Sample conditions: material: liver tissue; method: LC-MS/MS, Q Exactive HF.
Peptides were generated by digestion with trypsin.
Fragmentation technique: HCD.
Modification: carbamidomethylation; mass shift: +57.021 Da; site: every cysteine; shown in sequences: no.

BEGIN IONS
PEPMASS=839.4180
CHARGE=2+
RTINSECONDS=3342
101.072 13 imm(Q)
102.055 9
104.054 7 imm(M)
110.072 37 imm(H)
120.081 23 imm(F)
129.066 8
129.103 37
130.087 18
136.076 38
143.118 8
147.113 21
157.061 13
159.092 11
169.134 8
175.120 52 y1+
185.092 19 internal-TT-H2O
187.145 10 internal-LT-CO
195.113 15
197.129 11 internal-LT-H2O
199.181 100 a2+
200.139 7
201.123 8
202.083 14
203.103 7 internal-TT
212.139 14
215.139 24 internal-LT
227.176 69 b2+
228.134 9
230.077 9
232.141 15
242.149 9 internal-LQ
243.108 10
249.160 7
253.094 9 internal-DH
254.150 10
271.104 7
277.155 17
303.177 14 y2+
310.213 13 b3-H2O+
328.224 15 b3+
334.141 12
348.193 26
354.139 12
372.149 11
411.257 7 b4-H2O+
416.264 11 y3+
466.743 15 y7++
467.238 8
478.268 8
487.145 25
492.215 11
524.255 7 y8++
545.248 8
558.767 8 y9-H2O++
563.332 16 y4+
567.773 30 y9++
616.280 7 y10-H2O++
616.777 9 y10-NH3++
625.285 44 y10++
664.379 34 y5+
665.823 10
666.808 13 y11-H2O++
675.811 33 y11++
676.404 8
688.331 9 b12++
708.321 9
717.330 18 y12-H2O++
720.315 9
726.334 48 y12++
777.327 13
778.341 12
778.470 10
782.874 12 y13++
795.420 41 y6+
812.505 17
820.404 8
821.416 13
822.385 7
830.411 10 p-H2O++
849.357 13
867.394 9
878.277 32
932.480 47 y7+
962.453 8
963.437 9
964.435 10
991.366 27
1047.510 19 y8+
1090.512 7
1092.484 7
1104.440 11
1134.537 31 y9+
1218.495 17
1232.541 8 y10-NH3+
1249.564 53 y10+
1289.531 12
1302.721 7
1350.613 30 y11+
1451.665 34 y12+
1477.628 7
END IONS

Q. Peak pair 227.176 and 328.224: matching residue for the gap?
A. The residue mass of threonine (T) is 101.048, which matches the gap of 101.048.

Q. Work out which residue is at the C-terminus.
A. Arginine, written R.

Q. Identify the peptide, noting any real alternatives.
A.
1) LLTTN(deam)SDHMTFLQR | 0.99

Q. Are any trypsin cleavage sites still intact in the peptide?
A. No missed cleavages.

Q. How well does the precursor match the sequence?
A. Error in ppm: +1.3 (calculated m/z 839.4169).

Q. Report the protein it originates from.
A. UDP-glucuronosyltransferase 1A4 (UGT1A4, P22310), residues 197 to 210; the same sequence is also encoded elsewhere (other genes: 1).

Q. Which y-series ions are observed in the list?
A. y1, y2, y3, y4, y5, y6, y7, y8, y9, y10, y11, y12 and y13.